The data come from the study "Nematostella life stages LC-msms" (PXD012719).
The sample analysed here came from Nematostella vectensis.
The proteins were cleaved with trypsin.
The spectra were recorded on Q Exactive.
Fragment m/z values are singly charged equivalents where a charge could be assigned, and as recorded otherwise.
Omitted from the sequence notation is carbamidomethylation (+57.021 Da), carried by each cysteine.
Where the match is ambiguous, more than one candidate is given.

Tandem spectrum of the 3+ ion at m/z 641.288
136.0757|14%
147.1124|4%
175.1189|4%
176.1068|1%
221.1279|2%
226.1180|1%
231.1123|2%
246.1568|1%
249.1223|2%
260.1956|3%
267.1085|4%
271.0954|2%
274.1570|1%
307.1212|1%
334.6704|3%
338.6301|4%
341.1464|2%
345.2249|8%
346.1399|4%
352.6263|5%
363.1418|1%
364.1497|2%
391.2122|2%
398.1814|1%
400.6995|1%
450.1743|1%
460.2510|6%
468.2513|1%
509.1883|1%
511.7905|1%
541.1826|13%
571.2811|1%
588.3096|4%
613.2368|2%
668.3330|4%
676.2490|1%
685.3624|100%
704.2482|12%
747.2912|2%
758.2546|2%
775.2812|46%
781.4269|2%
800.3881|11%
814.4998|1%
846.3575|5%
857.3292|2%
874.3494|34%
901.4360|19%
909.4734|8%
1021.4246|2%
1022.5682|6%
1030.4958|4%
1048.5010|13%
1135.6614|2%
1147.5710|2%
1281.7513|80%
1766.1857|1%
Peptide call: HENCYAVFTDPQDVAR
Probability: 99%
Modifications: only the fixed ones | Elemental formula: C82H120N24O28S | Calculated mass: 1920.8425 Da | Matched intensity: 73% | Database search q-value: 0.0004 | Order not fixed by the main ion series: H1-E2, N3-C4
Peak labels:
136.0757|14% Imm-Y
147.1124|4% unassigned
175.1189|4% y1+
176.1068|1% unassigned
221.1279|2% int FT-CO
226.1180|1% int PQ
231.1123|2% int FT-H2O
246.1568|1% y2+
249.1223|2% int FT
260.1956|3% unassigned
267.1085|4% b2+
271.0954|2% b4++
274.1570|1% unassigned
307.1212|1% unassigned
334.6704|3% y6-NH3++
338.6301|4% unassigned
341.1464|2% int DPQ
345.2249|8% y3+
346.1399|4% int FTD-H2O
352.6263|5% b5++
363.1418|1% b3-H2O+
364.1497|2% int FTD
391.2122|2% unassigned
398.1814|1% unassigned
400.6995|1% y7++
450.1743|1% unassigned
460.2510|6% y4+
468.2513|1% unassigned
509.1883|1% unassigned
511.7905|1% unassigned
541.1826|13% b4+
571.2811|1% y5-NH3+
588.3096|4% y5+
613.2368|2% unassigned
668.3330|4% y6-NH3+
676.2490|1% a5+
685.3624|100% y6+
704.2482|12% b5+
747.2912|2% a6+
758.2546|2% b6-NH3+
775.2812|46% b6+
781.4269|2% unassigned
800.3881|11% y7+
814.4998|1% unassigned
846.3575|5% a7+
857.3292|2% b7-NH3+
874.3494|34% b7+
901.4360|19% y8+
909.4734|8% unassigned
1021.4246|2% b8+
1022.5682|6% unassigned
1030.4958|4% y9-H2O+
1048.5010|13% y9+
1135.6614|2% unassigned
1147.5710|2% y10+
1281.7513|80% unassigned
1766.1857|1% unassigned